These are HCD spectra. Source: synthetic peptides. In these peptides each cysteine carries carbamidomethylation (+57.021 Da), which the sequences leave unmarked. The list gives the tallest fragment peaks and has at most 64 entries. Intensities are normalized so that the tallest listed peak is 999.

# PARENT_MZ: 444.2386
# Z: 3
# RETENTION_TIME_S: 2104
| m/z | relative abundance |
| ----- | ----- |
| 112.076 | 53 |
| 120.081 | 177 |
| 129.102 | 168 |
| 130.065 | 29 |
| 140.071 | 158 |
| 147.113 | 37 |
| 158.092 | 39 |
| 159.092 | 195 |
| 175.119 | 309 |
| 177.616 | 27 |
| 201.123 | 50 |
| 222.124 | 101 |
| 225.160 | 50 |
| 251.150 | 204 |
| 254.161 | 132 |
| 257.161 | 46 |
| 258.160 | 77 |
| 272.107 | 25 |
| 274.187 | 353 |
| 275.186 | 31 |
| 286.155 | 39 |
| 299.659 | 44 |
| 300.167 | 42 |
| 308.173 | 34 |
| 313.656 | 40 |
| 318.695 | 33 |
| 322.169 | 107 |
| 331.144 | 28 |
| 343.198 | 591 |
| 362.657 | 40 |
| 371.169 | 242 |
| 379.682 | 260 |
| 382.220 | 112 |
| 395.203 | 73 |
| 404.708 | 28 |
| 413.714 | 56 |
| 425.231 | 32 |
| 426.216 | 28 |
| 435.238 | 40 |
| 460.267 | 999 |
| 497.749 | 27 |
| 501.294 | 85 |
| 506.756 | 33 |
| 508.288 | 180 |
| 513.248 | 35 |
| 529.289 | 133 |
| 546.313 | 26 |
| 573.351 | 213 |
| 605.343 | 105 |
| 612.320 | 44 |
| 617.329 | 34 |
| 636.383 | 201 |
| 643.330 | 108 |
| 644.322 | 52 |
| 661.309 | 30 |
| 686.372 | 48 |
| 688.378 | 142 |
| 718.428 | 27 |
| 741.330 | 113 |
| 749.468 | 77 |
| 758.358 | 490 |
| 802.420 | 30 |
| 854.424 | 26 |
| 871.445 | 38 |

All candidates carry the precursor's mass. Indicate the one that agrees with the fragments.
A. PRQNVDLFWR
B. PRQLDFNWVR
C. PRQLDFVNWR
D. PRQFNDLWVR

Answer D: PRQFNDLWVR. How many b and y ions does each candidate match? 4 for A, 7 for B, 4 for C and 15 for D.

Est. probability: 99%
Fragment matches:
| m/z | ion |
|---|---|
| 175.119 | y1 |
| 274.187 | y2 |
| 460.267 | y3 |
| 573.351 | y4 |
| 688.378 | y5 |
| 802.420 | y6 |
| 617.329 | y9++ |
| 254.161 | b2 |
| 382.220 | b3 |
| 529.289 | b4 |
| 643.330 | b5 |
| 322.169 | b5++ |
| 758.358 | b6 |
| 379.682 | b6++ |
| 871.445 | b7 |
| 158.092 | y1-NH3 |
| 257.161 | y2-NH3 |
| 222.124 | y3-NH3++ |
| 313.656 | b5-NH3++ |
| 741.330 | b6-NH3 |
| 371.169 | b6-NH3++ |
| 854.424 | b7-NH3 |
| 501.294 | a4 |
| 258.160 | internal-WV-CO |
| 286.155 | internal-WV |
| 120.081 | imm. F |
| 159.092 | imm. W |